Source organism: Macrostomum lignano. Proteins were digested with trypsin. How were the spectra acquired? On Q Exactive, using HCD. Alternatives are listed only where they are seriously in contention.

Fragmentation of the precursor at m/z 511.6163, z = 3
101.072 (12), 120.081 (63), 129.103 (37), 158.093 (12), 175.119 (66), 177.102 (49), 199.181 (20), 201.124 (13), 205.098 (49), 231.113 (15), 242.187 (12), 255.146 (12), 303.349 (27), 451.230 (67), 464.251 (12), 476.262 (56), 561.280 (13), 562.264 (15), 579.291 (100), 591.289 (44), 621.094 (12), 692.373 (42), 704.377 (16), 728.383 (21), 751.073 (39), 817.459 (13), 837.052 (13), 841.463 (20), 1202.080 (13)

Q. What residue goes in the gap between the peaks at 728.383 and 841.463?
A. The spacing of 113.080 matches leucine or isoleucine (L/I), whose residue mass is 113.084.

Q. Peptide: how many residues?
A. Length: 12 residues.

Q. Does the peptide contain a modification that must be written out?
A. No, there is none to report.

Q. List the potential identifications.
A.
* IKELEDLLQFER: 98%

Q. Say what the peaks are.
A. 101.072 [Q immonium], 120.081 [F immonium], 158.093 [y1-NH3], 175.119 [y1], 242.187 [b2], 451.230 [y3], 561.280 [y4-H2O], 562.264 [y4-NH3], 579.291 [y4], 692.373 [y5], 728.383 [b6], 841.463 [b7]

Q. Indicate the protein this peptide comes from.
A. Paramyosin (A0A1I8ISG5), residues 1016 to 1027; number of other genes with the same peptide: 3.

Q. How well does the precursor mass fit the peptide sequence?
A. The calculated value is m/z 511.6155, and the resulting error is +1.6 ppm.

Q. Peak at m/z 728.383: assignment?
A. The peak at m/z 728.383 comes from b6, that is, the first 6 residues (IKELED), charge 1+.